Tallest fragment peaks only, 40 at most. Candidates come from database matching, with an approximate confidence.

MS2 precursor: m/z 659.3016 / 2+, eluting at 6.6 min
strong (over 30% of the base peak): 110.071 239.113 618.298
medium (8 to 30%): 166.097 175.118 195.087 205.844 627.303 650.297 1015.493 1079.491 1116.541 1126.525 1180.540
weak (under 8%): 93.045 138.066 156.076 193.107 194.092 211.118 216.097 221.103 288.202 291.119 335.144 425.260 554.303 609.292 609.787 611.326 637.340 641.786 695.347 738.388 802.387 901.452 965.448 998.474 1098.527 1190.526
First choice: HTNYTM[+15.9949]EHIR
Conf.: tentative, 50%
Other contenders: HTNYTM[+15.9949]EHLR (tentative, 50%)
I/L variants: identical fragment masses.
What each peak is (top candidate):
- 110.071: imm. H
- 175.118: y1
- 211.118: a2
- 216.097: int TN
- 221.103: b2-H2O
- 239.113: b2
- 288.202: y2
- 335.144: b3-H2O
- 425.260: y3
- 554.303: y4
- 627.303: parent-CH4SO^2
- 637.340: y5-CH4SO
- 650.297: parent-H2O^2
- 738.388: y6-CH4SO
- 802.387: y6
- 901.452: y7-CH4SO
- 965.448: y7
- 1015.493: y8-CH4SO
- 1079.491: y8
- 1116.541: y9-CH4SO
- 1180.540: y9

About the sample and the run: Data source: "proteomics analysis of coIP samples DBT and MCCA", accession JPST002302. The analysed material came from Mus musculus. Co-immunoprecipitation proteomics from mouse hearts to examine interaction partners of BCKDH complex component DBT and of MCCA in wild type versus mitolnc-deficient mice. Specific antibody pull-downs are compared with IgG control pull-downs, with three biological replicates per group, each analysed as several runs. Conditions of this sample: genotype: wild type; treatment: anti-MCCA antibody pull-down. Proteins were cut into peptides with trypsin. Peptides were fragmented with HCD and the spectra were recorded on Q Exactive.